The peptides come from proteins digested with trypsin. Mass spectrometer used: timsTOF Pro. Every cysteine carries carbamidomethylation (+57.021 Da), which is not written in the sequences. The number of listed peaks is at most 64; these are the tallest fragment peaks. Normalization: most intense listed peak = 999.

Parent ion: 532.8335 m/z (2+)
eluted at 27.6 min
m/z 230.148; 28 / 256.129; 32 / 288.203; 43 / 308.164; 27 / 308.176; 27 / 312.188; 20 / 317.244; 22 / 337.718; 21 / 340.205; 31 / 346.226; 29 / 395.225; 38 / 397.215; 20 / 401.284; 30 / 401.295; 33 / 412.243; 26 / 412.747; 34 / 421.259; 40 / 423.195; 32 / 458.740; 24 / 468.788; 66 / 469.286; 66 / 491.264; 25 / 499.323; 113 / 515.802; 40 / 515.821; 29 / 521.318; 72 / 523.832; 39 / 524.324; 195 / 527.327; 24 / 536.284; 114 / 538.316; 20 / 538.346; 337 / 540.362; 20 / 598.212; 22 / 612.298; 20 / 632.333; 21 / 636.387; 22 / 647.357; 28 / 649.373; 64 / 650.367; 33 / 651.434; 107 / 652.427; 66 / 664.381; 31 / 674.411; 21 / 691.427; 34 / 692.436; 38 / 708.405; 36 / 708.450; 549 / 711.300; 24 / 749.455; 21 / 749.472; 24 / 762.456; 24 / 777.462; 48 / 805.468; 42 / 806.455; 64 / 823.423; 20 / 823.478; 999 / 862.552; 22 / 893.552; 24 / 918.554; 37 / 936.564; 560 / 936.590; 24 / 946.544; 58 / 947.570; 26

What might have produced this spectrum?
#1 KLDGLHIIR - 99%

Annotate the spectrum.
y2 = 288.203 | y3 = 401.284 | y7^2 = 412.243 | int(GLHI) = 421.259 | y8^2 = 468.788 | y8^2 M+1 = 469.286 | a5 = 499.323 | y4-17 = 521.318 | prec-18^2 = 523.832 | prec-17^2 = 524.324 | b5 = 527.327 | y4 = 538.346 | a6 = 636.387 | b6-17 = 647.357 | y5 = 651.434 | b6 = 664.381 | y6-17 = 691.427 | y6 = 708.450 | a7 = 749.472 | b7 = 777.462 | y7-18 = 805.468 | y7-17 = 806.455 | y7 = 823.478 | y8-18 = 918.554 | y8 = 936.564